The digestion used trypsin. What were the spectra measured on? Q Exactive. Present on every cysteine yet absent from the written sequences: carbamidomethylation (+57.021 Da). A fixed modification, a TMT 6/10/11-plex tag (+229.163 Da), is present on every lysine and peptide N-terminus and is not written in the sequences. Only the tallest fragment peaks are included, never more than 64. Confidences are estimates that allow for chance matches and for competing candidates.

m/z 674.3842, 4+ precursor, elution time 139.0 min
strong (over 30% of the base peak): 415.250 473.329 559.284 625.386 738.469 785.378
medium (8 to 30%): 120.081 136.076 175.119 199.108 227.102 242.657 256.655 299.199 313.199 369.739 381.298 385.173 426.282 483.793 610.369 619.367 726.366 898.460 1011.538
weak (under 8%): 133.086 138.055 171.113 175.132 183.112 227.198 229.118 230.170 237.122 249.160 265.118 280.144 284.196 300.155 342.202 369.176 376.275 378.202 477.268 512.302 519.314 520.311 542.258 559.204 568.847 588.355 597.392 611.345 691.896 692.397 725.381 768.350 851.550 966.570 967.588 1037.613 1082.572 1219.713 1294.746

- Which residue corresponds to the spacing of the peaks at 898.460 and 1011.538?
  The separation is 113.078, consistent with leucine or isoleucine (L/I) at residue mass 113.084.

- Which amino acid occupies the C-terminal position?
  R = arginine.

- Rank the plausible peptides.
  ANPLLIDAVTYLVALIPEPSAER
Confidence in the match: secure

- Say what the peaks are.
  y7 (785.378) | b2 (415.250) | y5 (559.284) | b4 (625.386) | b5 (738.469) | imm. Y (136.076) | y1 (175.119) | internal-PE (227.102) | internal-PE-CO (199.108) | internal-EPSA (385.173) | y8 (898.460) | y9 (1011.538) | b3 (512.302) | internal-TY (265.118) | y5-NH3 (542.258) | tag ion (230.170) | y5^2 (280.144) | y10 (1082.572) | a4 (597.392) | b10-H2O (1219.713) | internal-AV (171.113) | internal-IDA (300.155) | internal-LVA (284.196) | internal-TYL (378.202) | internal-ID (229.118) | internal-LID (342.202) | b6 (851.550) | b8 (1037.613) | internal-TY-CO (237.122) | b7 (966.570) | internal-VTYL (477.268) | y7-NH3 (768.350) | y12 (1294.746)

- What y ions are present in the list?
  y1, y5, y7, y8, y9, y10 and y12.